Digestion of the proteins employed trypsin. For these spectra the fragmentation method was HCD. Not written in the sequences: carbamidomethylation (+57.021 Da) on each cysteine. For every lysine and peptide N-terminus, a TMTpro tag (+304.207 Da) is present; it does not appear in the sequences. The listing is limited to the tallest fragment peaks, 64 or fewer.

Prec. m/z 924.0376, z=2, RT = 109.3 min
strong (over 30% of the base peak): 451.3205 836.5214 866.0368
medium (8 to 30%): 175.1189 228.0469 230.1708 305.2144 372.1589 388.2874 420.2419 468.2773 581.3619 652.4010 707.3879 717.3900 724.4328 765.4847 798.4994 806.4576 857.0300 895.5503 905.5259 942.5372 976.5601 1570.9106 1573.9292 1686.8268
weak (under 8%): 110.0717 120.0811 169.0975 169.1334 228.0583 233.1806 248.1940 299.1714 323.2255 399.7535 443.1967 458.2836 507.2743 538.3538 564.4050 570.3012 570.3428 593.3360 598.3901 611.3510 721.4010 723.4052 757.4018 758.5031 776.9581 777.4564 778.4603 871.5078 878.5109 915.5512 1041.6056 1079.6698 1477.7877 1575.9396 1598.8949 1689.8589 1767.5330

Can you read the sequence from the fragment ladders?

For the precursor at m/z 924.0376 in charge state 2+, the neutral mass is 1846.061 Da.

y ladder as read from the C-terminus, with water plus a proton (19.018) as the base:
y1 451.3205: +432.3027 = K(+304.21)
y2 611.3510: +160.0305 = C(+57.02)
y3 724.4328: +113.0818 = L/I
y4 871.5078: +147.0750 = F
y5 942.5372: +71.0294 = A
y6 1041.6056: +99.0684 = V
Gap from the last y ion to MH+: 805.46 = residues left unassigned

b ladder (N-terminus first), start = proton (1.007):
b1 420.2419: +419.2346 = D with the terminal +304.21
b2 507.2743: +87.0324 = S
b4 707.3879: +200.1136 = maybe L/I + S, or T + V; order not shown
b5 806.4576: +99.0697 = V
b6 905.5259: +99.0683 = V
b7 976.5601: +71.0342 = A

Sequence with mass gaps: DS<gap 200.1136>VVAFLCK. I and L are not distinguished.

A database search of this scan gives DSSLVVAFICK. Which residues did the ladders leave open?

Gap 200.1136 -> SL (200.116)
Calculated mass 1846.052 Da; observed 1846.061 Da.

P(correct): 99%
Fragment annotation: y1+ 451.3205, y2+ 611.3510, y3+ 724.4328, y4+ 871.5078, y5+ 942.5372, y6+ 1041.6056, b1+ 420.2419, b2+ 507.2743, b4+ 707.3879, b5+ 806.4576, b6+ 905.5259, b7+ 976.5601, y2-H2O+ 593.3360, a5+ 778.4603, imm F 120.0811, intact tag 305.2144